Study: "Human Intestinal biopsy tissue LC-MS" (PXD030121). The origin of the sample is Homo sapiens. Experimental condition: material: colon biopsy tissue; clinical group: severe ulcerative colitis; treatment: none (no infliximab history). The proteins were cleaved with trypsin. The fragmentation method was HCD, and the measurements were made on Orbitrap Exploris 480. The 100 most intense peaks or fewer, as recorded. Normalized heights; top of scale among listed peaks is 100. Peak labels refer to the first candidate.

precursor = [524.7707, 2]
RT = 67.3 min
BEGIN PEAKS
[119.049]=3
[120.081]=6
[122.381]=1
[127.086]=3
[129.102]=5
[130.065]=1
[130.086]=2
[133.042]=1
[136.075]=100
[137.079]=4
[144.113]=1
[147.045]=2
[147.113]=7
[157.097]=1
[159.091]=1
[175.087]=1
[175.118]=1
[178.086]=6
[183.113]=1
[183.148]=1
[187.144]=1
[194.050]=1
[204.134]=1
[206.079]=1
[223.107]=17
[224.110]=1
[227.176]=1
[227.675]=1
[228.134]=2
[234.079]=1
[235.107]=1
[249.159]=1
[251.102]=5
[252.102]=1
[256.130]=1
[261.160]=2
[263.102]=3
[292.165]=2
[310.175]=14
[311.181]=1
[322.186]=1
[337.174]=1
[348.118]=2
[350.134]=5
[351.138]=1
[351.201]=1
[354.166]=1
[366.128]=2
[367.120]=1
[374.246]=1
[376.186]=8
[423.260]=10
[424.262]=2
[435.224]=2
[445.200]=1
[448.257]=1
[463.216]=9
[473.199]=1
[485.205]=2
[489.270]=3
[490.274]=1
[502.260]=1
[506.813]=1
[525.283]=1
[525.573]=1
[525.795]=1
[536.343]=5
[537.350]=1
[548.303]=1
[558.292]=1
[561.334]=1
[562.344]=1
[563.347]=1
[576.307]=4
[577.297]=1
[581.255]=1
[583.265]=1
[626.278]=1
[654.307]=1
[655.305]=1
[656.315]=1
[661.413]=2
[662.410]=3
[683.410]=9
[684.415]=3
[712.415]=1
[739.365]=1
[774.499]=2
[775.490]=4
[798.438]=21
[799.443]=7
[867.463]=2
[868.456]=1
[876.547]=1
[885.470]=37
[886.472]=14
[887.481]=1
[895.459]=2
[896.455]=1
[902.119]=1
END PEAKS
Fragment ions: 120.081 [imm(F)] | 129.102 [y1-H2O] | 130.086 [y1-NH3] | 136.075 [imm(Y)] | 137.079 [imm(Y) isotope] | 147.113 [y1] | 223.107 [a2] | 224.110 [a2 isotope] | 227.176 [internal LL] | 235.107 [internal DF-CO] | 251.102 [b2] | 261.160 [internal FL] | 263.102 [internal DF] | 292.165 [y2-H2O] | 310.175 [y2] | 311.181 [y2 isotope] | 348.118 [b3-H2O] | 350.134 [internal SDF] | 351.138 [internal SDF isotope] | 366.128 [b3] | 374.246 [internal FLL] | 376.186 [internal DFL] | 423.260 [y3] | 424.262 [y3 isotope] | 463.216 [internal SDFL] | 489.270 [internal DFLL] | 490.274 [internal DFLL isotope] | 536.343 [y4] | 537.350 [y4 isotope] | 626.278 [b5] | 683.410 [y5] | 684.415 [y5 isotope] | 739.365 [b6] | 798.438 [y6] | 799.443 [y6 isotope] | 867.463 [y7-H2O] | 885.470 [y7] | 886.472 [y7 isotope] | 887.481 [y7 2nd isotope]
Call: YSDFLLYK
Probability: 99%
Mods: none; Chemical formula: C52H73N9O14; Monoisotopic mass: 1047.5277 Da; Mass error: -0.8 ppm; Share of listed intensity explained: 80%; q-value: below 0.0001; Observed mass: 1047.527 Da